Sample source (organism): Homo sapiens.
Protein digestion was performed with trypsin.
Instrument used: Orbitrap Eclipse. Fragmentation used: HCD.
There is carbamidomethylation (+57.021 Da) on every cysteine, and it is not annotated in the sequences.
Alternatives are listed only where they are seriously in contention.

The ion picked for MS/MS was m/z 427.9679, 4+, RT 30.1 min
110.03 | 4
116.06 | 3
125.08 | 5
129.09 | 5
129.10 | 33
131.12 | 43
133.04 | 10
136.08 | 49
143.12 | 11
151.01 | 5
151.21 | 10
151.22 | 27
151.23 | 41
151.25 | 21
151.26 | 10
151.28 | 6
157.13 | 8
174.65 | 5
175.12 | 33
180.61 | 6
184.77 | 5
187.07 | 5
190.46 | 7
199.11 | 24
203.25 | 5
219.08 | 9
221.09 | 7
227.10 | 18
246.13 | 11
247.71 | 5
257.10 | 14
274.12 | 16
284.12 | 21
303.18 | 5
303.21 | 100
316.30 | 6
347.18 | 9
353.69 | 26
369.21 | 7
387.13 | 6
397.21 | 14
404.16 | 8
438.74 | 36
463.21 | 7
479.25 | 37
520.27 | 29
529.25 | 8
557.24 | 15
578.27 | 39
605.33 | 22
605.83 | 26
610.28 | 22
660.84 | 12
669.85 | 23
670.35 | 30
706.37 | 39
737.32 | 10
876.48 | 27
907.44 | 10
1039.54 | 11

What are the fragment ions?
y_1 (175.12), y_2 (303.21), y_4 (578.27), y_5 (706.37), y_5++ (353.69), y_7 (876.48), y_7++ (438.74), y_8 (1039.54), y_8++ (520.27), y_8+++ (347.18), y_10++ (605.33), y_11++ (669.85), y_12+++ (479.25), b_2 (274.12), b_5 (557.24), y_11-H2O++ (660.84), a_2 (246.13), a_5 (529.25), internal EG (187.07), internal PE-CO (199.11), internal YG (221.09), internal PE (227.10), internal PEG (284.12), internal PEGL (397.21), internal KCD (404.16), imm(C(cam)) (133.04), imm(Y) (136.08), y_10++ M+1 (605.83), y_11++ M+1 (670.35)

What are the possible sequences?
LCPEGLYGIKCDKR
Probability: 0.99
Runners-up: -

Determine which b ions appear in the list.
b2 and b5.

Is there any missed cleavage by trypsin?
Cleavage did not occur after K10 and K13; the total is 2.

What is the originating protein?
Multiple epidermal growth factor-like domains protein 10 (MEGF10, Q96KG7), residues 354 to 367.